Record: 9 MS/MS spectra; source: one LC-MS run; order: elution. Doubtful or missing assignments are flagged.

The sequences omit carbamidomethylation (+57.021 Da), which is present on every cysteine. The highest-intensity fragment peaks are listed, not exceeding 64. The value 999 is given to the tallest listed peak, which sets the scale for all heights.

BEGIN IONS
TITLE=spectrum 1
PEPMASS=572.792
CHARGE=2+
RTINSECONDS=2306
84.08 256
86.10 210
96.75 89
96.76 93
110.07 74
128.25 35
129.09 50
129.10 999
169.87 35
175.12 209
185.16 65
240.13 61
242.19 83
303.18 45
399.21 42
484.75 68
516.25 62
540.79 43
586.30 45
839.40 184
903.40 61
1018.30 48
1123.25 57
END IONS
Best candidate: not identified
Neutral mass: 1143.569 Da

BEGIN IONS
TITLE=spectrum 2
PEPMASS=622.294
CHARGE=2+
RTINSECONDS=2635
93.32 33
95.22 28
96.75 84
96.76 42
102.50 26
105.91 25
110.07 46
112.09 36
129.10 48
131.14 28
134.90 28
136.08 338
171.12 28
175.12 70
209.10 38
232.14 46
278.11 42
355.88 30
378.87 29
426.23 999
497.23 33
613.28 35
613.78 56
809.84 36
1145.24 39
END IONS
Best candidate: no peptide assigned
Neutral mass: 1242.573 Da

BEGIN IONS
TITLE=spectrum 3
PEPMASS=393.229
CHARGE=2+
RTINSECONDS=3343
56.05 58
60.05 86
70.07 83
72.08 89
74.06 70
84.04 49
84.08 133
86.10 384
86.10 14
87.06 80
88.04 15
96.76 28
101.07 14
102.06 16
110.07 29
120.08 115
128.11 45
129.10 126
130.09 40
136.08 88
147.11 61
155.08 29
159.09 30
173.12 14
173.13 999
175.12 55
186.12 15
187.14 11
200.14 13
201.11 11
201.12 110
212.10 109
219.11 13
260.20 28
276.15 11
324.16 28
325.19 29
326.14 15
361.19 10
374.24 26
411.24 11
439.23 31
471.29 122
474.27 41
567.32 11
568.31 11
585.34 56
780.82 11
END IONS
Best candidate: SINPNIK
How sure: 85%
Other contenders: anything else (confidence 15%)
Backbone bonds with an ion: 5 of 6 | From protein: Cysteine synthase 1 (TRIADDRAFT_50088, B3RT96) | Neutral mass: 784.443 Da
Peak labels:
* 60.05 = a1
* 70.07 = imm P
* 84.08 = imm K-NH3
* 86.10 = imm L/I
* 87.06 = imm N
* 129.10 = y1-H2O
* 130.09 = y1-NH3
* 147.11 = y1
* 173.13 = a2
* 201.12 = b2
* 212.10 = NP internal
* 260.20 = y2
* 325.19 = INP internal
* 326.14 = NPN internal
* 374.24 = y3
* 439.23 = INPN internal
* 471.29 = y4
* 585.34 = y5

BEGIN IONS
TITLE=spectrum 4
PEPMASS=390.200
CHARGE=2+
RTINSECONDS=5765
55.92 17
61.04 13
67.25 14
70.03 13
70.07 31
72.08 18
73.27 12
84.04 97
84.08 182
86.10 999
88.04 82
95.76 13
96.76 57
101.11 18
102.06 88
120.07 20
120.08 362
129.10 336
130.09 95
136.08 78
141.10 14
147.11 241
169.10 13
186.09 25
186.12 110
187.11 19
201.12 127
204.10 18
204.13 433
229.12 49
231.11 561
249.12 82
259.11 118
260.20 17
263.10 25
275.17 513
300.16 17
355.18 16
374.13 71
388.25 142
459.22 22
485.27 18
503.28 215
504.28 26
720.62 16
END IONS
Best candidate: EFDLAGK
How sure: 95%
Other contenders: none in contention
Backbone bonds with an ion: 5 of 6 | From protein: Uncharacterized protein (TRIADDRAFT_37628, B3RW70) | Neutral mass: 778.385 Da
Peak labels:
* 84.04 = imm E-H2O
* 84.08 = imm K-NH3
* 86.10 = imm L/I
* 88.04 = imm D
* 101.11 = imm K
* 102.06 = a1
* 120.08 = imm F
* 129.10 = y1-H2O
* 130.09 = y1-NH3
* 147.11 = y1
* 186.12 = y2-H2O
* 187.11 = y2-NH3
* 201.12 = DL-CO internal
* 204.13 = y2
* 229.12 = DL internal
* 249.12 = a2
* 259.11 = b2-H2O
* 263.10 = FD internal
* 275.17 = y3
* 300.16 = DLA internal
* 374.13 = b3-H2O
* 388.25 = y4
* 485.27 = y5-H2O
* 503.28 = y5

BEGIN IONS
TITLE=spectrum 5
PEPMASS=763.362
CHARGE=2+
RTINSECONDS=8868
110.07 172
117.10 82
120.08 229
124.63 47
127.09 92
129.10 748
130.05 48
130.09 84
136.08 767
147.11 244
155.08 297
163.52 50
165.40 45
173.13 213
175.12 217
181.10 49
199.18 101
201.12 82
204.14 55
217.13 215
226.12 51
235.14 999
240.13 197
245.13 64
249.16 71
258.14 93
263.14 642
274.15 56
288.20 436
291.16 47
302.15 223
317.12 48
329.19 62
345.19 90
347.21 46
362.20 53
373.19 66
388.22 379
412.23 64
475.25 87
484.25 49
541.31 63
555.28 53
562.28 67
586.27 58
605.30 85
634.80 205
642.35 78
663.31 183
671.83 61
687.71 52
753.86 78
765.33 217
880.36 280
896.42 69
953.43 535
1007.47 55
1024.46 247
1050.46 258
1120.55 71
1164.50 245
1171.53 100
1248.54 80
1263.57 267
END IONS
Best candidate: SLGPFAGGNYSSPSGK
How sure: 90%
Other contenders: none in contention
Backbone bonds with an ion: 12 of 15 | From protein: Tetratricopeptide repeat protein 5 OB fold domain-containing protein (TRIADDRAFT_55686, B3RVK6) | Neutral mass: 1524.709 Da
Peak labels:
* 120.08 = imm F
* 129.10 = y1-H2O
* 130.09 = y1-NH3
* 136.08 = imm Y
* 147.11 = y1
* 173.13 = a2
* 201.12 = b2
* 204.14 = y2
* 240.13 = b3-H2O
* 258.14 = b3
* 291.16 = y3
* 302.15 = GPF internal
* 373.19 = GPFA internal
* 388.22 = y4
* 475.25 = y5
* 484.25 = b5-H2O
* 555.28 = b6-H2O
* 562.28 = y6
* 586.27 = y12^2
* 634.80 = y13^2
* 663.31 = y14^2
* 896.42 = y9
* 953.43 = y10
* 1024.46 = y11
* 1171.53 = y12

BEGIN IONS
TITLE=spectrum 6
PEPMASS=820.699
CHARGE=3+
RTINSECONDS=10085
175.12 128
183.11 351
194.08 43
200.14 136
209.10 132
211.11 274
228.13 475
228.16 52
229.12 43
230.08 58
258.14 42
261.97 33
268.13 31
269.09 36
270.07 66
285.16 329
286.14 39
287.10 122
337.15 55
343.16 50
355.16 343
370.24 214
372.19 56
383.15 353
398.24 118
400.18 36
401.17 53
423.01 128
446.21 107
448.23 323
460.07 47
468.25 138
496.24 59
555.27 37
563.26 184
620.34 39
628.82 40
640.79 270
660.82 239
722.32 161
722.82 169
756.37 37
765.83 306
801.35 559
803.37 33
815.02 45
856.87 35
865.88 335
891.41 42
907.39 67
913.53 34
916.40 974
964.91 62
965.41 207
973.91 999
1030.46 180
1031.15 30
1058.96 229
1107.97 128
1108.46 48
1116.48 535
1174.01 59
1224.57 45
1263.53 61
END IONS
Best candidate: unknown
Neutral mass: 2459.075 Da

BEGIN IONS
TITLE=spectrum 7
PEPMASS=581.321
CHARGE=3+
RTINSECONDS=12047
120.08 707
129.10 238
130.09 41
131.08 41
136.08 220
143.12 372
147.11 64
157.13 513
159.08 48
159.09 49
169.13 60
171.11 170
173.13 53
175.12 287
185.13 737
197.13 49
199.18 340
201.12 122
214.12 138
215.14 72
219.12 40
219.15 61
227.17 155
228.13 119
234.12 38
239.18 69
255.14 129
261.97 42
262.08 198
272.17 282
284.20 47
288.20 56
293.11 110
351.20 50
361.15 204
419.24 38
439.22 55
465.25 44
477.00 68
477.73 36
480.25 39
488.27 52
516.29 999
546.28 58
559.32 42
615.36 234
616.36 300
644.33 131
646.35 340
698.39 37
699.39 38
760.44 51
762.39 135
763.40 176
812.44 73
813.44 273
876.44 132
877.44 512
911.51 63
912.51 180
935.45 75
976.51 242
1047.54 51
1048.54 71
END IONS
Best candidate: no reliable match
Neutral mass: 1740.941 Da

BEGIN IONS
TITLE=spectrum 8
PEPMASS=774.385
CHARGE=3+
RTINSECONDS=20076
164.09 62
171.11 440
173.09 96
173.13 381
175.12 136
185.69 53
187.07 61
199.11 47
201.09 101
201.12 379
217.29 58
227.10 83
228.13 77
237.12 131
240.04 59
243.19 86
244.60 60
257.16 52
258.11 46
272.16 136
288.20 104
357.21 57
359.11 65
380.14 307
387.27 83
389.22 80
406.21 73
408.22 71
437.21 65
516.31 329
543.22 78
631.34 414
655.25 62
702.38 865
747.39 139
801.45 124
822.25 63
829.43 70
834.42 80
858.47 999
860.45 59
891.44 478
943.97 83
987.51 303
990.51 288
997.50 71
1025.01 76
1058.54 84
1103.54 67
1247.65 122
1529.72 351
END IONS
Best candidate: unassigned
Neutral mass: 2320.133 Da

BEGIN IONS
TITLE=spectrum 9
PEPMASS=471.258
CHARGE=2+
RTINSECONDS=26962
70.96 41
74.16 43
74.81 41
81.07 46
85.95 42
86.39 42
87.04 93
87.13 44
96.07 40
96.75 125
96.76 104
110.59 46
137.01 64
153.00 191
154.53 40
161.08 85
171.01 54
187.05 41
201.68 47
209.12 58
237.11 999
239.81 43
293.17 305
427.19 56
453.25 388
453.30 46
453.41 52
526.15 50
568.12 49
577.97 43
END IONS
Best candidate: unassigned
Neutral mass: 940.501 Da

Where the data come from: Derived from Trichoplax sp. H2. Metaproteomics of whole Trichoplax H2 animals hosting two intracellular bacterial symbionts. Pooled samples of 10 or 30 individuals were analysed to characterise symbiont physiology. No experimental contrast between conditions is designed. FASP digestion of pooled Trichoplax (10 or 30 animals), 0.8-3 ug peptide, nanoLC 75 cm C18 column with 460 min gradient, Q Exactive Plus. Sample details: material: whole animals. Digestion enzyme: trypsin. MS2 fragmentation method: HCD.